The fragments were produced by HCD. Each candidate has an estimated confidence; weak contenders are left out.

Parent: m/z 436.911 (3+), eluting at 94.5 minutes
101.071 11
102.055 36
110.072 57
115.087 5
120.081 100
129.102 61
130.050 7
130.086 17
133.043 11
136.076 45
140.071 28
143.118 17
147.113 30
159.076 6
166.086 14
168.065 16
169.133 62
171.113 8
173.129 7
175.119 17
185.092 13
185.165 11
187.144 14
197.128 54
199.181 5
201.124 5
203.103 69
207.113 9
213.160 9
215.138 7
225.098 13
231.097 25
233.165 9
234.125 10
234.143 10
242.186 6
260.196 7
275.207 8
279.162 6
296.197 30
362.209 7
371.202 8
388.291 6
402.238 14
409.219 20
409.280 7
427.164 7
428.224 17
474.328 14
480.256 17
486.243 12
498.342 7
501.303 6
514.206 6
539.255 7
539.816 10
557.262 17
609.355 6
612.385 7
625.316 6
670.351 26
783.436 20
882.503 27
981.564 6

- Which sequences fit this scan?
  1. TEPVVILEGHSK (firm, 99%)

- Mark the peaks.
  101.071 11 none
102.055 36 immonium E
110.072 57 immonium H
115.087 5 none
120.081 100 none
129.102 61 y1-H2O
130.050 7 none
130.086 17 y1-NH3
133.043 11 none
136.076 45 none
140.071 28 none
143.118 17 none
147.113 30 y1
159.076 6 none
166.086 14 none
168.065 16 none
169.133 62 none
171.113 8 none
173.129 7 none
175.119 17 none
185.092 13 none
185.165 11 none
187.144 14 none
197.128 54 none
199.181 5 none
201.124 5 none
203.103 69 a2
207.113 9 none
213.160 9 none
215.138 7 none
225.098 13 none
231.097 25 b2
233.165 9 none
234.125 10 none
234.143 10 y2
242.186 6 none
260.196 7 none
275.207 8 none
279.162 6 none
296.197 30 int. PVV
362.209 7 none
371.202 8 y3
388.291 6 none
402.238 14 none
409.219 20 none
409.280 7 int. PVVI
427.164 7 none
428.224 17 y4
474.328 14 none
480.256 17 none
486.243 12 none
498.342 7 none
501.303 6 none
514.206 6 none
539.255 7 y5-H2O
539.816 10 y10²⁺
557.262 17 y5
609.355 6 none
612.385 7 none
625.316 6 none
670.351 26 y6
783.436 20 y7
882.503 27 y8
981.564 6 y9

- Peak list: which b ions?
  b2.